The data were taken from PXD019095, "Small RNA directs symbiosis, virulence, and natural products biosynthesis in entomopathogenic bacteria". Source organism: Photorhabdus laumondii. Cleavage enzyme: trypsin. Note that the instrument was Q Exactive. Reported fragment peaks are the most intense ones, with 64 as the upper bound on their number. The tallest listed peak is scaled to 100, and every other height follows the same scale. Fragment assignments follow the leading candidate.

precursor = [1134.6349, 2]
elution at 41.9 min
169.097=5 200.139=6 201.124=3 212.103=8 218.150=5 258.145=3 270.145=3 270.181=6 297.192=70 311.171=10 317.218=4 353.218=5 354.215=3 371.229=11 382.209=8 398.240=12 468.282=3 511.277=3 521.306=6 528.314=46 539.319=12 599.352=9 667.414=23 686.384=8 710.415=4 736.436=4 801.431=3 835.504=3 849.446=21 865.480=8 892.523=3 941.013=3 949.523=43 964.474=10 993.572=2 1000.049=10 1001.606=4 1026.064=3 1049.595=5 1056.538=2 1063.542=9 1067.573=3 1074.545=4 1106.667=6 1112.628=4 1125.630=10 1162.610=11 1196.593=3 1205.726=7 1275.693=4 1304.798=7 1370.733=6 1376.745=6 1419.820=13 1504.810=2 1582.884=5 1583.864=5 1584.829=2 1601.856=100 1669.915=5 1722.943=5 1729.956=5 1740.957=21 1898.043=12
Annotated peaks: y2 +AK 218.15, y3 +V 317.22, y5 +PN 528.31, y6 +A 599.35, y7 +S 686.38, y8 +Y 849.45, y9 +D 964.47, y10 +V 1063.54, y11 +V 1162.61, y12 +I 1275.69, y13 +T 1376.75, y14 +Q 1504.81, y15 +P 1601.86, y15(2+) 801.43, y16 +K 1729.96, y16(2+) 865.48, y18 +PA 1898.04, y18(2+) 949.52, y19(2+) +T 1000.05, b3 +LGV 270.18, b4 +T 371.23, b5 +P 468.28, b6 +A 539.32, b7 +K 667.41, b9 +PQ 892.52, b10 +T 993.57, b11 +I 1106.67, b12 +V 1205.73, b13 +V 1304.80, b14 +D 1419.82, b14(2+) 710.42, b15 +Y 1582.88, b16 +S 1669.92, b17 +A 1740.96, b20(2+) +PNV 1026.06, y2-H2O 200.14, y2-NH3 201.12, y15-NH3 1584.83, y18-NH3(2+) 941.01, b4-H2O 353.22, b6-H2O 521.31, b17-H2O 1722.94, precursor-H2O(2+) 1125.63, int PA 169.10, int PN 212.10, int GVT 258.15, int TPA 270.15, int PAK 297.19, int PNV 311.17, int KPQ 354.22, int APNV 382.21, int TPAK 398.24, b15 13C 1583.86
Candidates, best first:
- LGVTPAKPQTIVVDYSAPNVAK	0.99
Modifications: none; Monoisotopic mass: 2267.2525 Da; Error: +1.2 ppm; Intensity explained: 94%; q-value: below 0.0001; Protein: Arginine--tRNA ligase (argS, Q7N565)